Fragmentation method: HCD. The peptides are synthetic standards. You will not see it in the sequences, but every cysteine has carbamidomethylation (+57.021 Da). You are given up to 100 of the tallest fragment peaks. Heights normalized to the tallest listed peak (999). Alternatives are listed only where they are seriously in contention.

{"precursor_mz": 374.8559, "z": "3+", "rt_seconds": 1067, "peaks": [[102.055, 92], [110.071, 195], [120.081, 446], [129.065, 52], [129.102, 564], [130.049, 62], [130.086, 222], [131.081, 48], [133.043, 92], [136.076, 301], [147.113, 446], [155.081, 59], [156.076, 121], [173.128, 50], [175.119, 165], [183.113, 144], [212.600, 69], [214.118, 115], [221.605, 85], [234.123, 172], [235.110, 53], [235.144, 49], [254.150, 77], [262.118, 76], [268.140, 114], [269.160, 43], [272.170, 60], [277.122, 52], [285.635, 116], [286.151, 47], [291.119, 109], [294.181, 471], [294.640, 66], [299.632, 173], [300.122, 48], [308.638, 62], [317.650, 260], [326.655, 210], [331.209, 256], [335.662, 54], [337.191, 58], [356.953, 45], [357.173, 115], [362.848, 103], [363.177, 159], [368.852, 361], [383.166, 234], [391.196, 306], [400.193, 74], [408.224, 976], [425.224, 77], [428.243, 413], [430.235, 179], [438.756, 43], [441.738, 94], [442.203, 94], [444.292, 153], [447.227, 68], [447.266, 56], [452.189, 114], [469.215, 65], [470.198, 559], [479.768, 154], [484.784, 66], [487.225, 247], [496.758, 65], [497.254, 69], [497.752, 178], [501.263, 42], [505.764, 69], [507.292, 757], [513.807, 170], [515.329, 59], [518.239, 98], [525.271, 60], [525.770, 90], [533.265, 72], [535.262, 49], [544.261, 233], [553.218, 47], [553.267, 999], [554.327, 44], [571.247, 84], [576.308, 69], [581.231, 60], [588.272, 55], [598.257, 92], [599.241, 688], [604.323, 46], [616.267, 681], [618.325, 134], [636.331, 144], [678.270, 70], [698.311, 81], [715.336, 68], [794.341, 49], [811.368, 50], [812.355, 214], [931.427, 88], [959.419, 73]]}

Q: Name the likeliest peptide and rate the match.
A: QRDSEVNFK
Match probability: 99%

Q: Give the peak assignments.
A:
102.055	immonium E
120.081	immonium F
129.102	y1-H2O
130.086	y1-NH3
147.113	y1
214.118	internal VN
234.123	internal NF-CO
235.110	b4-H2O^2
254.150	y4^2
262.118	internal NF
268.140	b2-NH3
294.181	y2
299.632	b5-H2O^2
300.122	b5-NH3^2
308.638	b5^2
368.852	precursor-H2O^3
383.166	b3-NH3
391.196	y3-NH3
400.193	b3
408.224	y3
469.215	b4-H2O
470.198	b4-NH3
487.225	b4
497.752	y8^2
507.292	y4
588.272	a5
598.257	b5-H2O
599.241	b5-NH3
616.267	b5
618.325	y5-H2O
636.331	y5
698.311	b6-NH3
715.336	b6
811.368	b7-H2O
812.355	b7-NH3
959.419	b8-NH3

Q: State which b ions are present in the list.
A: b3, b4, b5 and b6.

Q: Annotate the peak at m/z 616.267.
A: Peak m/z 616.267 -> b5: the first 5 residues (QRDSE), charge 1+.